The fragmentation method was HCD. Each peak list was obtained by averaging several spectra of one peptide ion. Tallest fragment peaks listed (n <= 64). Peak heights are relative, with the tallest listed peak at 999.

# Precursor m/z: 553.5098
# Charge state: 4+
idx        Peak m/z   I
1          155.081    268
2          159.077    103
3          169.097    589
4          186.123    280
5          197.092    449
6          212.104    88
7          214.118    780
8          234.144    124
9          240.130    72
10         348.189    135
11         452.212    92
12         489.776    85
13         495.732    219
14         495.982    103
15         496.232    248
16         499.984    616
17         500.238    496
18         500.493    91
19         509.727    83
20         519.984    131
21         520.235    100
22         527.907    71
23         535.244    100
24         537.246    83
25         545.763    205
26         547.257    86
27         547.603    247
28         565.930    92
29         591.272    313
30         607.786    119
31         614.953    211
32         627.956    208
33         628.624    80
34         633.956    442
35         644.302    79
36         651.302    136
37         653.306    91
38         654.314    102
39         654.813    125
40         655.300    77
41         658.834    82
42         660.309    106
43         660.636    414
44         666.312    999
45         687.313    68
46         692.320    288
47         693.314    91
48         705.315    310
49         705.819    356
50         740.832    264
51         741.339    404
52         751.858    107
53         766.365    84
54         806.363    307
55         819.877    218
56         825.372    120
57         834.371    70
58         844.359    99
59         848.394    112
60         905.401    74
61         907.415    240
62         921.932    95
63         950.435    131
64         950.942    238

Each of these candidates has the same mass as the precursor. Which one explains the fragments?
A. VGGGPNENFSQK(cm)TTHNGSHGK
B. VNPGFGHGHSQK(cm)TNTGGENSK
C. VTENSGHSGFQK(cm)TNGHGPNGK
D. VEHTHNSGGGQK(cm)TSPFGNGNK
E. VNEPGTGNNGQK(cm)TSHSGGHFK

B

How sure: 99%
Explained peaks:
a_2 186.123
b_2-NH3 197.092
b_2 214.118
y_2 234.144
y_3 348.189
b_9++ 452.212
b_10++ 495.732
int(PGFGH) 496.232
y_19++++ 500.238
y_19++++ 13C 500.493
y_10++ 547.257
y_6 591.272
b_12-NH3++ 644.302
y_12++ 654.813
y_7 692.320
y_7 13C 693.314
y_14++ 751.858
b_8 766.365
y_8 806.363
y_9 907.415
y_18++ 950.942